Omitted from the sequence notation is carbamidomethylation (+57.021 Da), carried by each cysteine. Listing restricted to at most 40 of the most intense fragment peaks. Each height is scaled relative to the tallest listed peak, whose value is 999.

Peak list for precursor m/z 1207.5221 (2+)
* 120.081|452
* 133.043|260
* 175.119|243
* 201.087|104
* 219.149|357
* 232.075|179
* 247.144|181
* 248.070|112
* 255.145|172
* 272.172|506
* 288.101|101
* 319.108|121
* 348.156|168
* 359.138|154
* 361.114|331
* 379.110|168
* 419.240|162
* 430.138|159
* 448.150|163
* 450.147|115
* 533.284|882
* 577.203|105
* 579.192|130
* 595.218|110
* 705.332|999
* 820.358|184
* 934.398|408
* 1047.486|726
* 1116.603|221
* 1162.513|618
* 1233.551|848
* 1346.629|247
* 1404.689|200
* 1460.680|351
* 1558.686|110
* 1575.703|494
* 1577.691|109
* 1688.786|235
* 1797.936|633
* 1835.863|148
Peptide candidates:
* MSCAEFIDNLADLNDGDNFPR 0.99
Modified residues: only the fixed ones
Elemental formula: C101H152N28O37S2
Calculated mass: 2413.0315 Da
Precursor mass error: -0.8 ppm
Share of listed intensity explained: 78%
Bond coverage: 17 of 20
Stretches of unproven order: M1-C3, G16-D17
Peaks accounted for: 120.081 (imm F), 133.043 (imm C(cam)), 175.119 (y1), 201.087 (internal AE), 232.075 (internal CA), 248.070 (internal SC), 255.145 (y2-NH3), 272.172 (y2), 319.108 (internal SCA), 348.156 (internal AEF), 379.110 (b3), 419.240 (y3), 448.150 (internal SCAE), 450.147 (b4), 533.284 (y4), 579.192 (b5), 705.332 (y6), 820.358 (y7), 934.398 (y8), 1047.486 (y9), 1162.513 (y10), 1233.551 (y11), 1346.629 (y12), 1460.680 (y13), 1558.686 (y14-NH3), 1575.703 (y14), 1688.786 (y15), 1835.863 (y16)

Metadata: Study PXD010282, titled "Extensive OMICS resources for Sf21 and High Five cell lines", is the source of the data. The study's record names Spodoptera frugiperda and Trichoplusia ni. The sample: strain: Sf21; material: cells; extract: tryptic peptides, high pH reversed-phase prefractionated; method: MaxQuant Andromeda peak list, HCD FTMS. Digestion enzyme: trypsin. These are deconvoluted peaks, so an ion of higher charge, the precursor included, can appear at its 1+ m/z.